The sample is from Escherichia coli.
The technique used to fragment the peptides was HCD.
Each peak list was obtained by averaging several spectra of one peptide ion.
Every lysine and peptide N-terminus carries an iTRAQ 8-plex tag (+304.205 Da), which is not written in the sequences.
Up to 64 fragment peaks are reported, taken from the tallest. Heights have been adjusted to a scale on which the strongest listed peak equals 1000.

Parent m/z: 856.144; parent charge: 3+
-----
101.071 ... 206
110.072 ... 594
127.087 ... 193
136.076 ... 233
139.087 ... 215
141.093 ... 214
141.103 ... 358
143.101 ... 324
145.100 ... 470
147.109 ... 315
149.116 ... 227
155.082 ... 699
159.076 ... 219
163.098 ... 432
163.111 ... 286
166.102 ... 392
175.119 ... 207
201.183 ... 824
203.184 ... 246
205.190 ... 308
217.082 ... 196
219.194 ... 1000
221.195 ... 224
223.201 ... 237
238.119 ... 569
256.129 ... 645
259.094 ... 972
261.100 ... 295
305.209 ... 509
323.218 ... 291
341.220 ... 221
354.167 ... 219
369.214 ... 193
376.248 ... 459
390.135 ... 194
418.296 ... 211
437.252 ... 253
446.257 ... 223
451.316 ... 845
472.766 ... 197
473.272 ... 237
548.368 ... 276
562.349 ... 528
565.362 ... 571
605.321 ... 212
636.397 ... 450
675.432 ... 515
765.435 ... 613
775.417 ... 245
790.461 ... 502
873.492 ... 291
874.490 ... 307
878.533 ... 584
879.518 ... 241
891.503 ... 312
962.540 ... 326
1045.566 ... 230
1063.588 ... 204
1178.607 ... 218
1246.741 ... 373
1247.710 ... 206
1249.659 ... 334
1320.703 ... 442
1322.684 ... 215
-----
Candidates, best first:
#1 ASVIDTATN(deam)AAPGTILEANK | 0.99
Modified residues: deamidation on N9
Molecular formula: C97[13C]14H188N28[15N]2O38
Theoretical neutral mass: 2565.4111 Da
From protein: Methionyl-tRNA formyltransferase (fmt, P23882)
Location: 251-270
Protein's organism: Escherichia coli
Order not shown by the fragments: S2-V3, P12-I15
Matched peaks:
451.316 y1
565.362 y2
636.397 y3
765.435 y4
878.533 y5
1246.741 y9
376.248 b1
562.349 b3
675.432 b4
790.461 b5
891.503 b6
962.540 b7
1063.588 b8
1178.607 b9
1249.659 b10
1320.703 b11
873.492 b6-H2O
1045.566 b8-H2O
238.119 internal PGT-H2O
256.129 internal PGT
369.214 internal PGTI
305.209 intact tag
874.490 b6-H2O+i